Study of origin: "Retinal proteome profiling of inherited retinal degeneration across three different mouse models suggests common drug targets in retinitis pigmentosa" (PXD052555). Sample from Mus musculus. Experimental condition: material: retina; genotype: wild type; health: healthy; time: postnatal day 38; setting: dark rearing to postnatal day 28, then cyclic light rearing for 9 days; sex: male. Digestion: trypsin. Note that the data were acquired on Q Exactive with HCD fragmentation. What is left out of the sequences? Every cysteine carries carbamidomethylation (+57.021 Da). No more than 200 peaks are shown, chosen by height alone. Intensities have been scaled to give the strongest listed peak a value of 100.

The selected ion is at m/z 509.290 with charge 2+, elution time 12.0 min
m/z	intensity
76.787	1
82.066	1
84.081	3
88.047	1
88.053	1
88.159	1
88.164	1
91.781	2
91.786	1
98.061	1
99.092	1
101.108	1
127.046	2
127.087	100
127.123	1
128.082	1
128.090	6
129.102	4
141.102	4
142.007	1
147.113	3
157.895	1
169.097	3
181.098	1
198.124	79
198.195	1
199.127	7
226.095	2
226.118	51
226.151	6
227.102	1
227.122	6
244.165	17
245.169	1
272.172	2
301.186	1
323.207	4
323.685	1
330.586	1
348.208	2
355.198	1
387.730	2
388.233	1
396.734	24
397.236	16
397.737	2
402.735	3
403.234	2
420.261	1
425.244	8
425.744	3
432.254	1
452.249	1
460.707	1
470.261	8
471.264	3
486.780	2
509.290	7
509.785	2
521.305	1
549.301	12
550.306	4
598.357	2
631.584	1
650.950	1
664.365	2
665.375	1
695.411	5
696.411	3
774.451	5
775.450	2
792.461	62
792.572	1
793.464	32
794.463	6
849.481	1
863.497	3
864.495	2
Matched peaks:
ion	m/z
a2	198.124
y7	792.461
b2	226.118
y7 M+1	793.464
y7²⁺	396.734
y7²⁺ M+1	397.236
a2 M+1	199.127
p²⁺	509.290
b2 M+1	227.122
y7 M+2	794.463
y7-H2O	774.451
y1-H2O	129.102
K-NH3 immonium	84.081
y1	147.113
y7-H2O M+1	775.450
y7-H2O²⁺	387.730
y6	664.365
y7²⁺ M+2	397.737
K immonium	101.108
y6-H2O²⁺	323.685
y7-H2O²⁺ M+1	388.233
Sequences that fit:
1. QPKKSSQSK (prob. 60%)
2. PQKKSSQSK (prob. 5%)
These differ by one swap of neighbours.